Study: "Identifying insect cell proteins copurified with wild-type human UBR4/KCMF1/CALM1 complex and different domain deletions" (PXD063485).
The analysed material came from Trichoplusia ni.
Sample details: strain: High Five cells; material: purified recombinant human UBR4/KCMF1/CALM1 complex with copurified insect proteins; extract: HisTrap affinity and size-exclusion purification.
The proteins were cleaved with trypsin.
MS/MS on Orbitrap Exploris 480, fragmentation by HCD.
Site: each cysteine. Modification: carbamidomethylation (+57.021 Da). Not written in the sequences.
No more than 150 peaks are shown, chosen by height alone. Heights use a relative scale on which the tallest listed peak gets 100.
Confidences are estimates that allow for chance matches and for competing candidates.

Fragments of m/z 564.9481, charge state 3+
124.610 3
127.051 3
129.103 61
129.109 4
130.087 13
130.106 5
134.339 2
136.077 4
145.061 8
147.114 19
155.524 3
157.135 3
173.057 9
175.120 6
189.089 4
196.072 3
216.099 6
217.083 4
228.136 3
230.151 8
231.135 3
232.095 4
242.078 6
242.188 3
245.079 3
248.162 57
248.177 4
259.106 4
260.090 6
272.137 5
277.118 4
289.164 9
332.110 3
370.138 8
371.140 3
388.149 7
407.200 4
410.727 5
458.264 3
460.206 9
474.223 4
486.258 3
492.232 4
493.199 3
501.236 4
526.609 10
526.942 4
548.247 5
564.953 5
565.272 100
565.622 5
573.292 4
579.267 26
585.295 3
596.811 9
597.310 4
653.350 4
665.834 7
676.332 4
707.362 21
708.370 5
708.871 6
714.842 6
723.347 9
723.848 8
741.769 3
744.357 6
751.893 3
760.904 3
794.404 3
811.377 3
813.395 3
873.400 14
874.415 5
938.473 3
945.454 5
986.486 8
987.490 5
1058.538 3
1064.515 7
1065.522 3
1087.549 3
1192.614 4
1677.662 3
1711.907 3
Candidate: DGSQIKDEIKSEDTK (prob. 99%)
Modified residues: none; Elemental formula: C69H117N19O30; Calculated mass: 1691.8214 Da; Precursor mass error: +0.6 ppm; Matched intensity: 66%; Bonds covered: 14 of 14; Neutral mass: 1691.822 Da; Stretches of unproven order: none
Fragment assignments: 129.103 y1-18 | 130.087 y1-17 | 130.106 y1-18 iso1 | 145.061 a2 | 147.114 y1 | 173.057 b2 | 189.089 int. SE-28 | 216.099 int. SQ | 217.083 int. SE | 230.151 y2-18 | 231.135 y2-17 | 232.095 a3 | 242.078 b3-18 | 242.188 int. IK | 245.079 int. DE | 248.162 y2 | 260.090 b3 | 332.110 int. SED | 370.138 b4-18 | 371.140 b4-18 iso1 | 388.149 b4 | 410.727 y7^2 | 458.264 int. EIKS | 460.206 int. KSED | 474.223 y4-18 | 486.258 int. IKDE | 492.232 y4 | 501.236 b5 | 526.609 y14^3 | 526.942 y14^3 iso1 | 564.953 precursor^3 | 579.267 y5 | 596.811 y10^2 | 597.310 y10^2 iso1 | 653.350 y11^2 | 665.834 b12^2 | 707.362 y6 | 708.370 y6 iso1 | 708.871 y12-17^2 | 723.347 b13^2 | 723.848 b13^2 iso1 | 744.357 b7 | 751.893 y13-18^2 | 760.904 y13^2 | 873.400 b8 | 986.486 b9 | 987.490 b9 iso1 | 1064.515 y9 | 1065.522 y9 iso1 | 1192.614 y10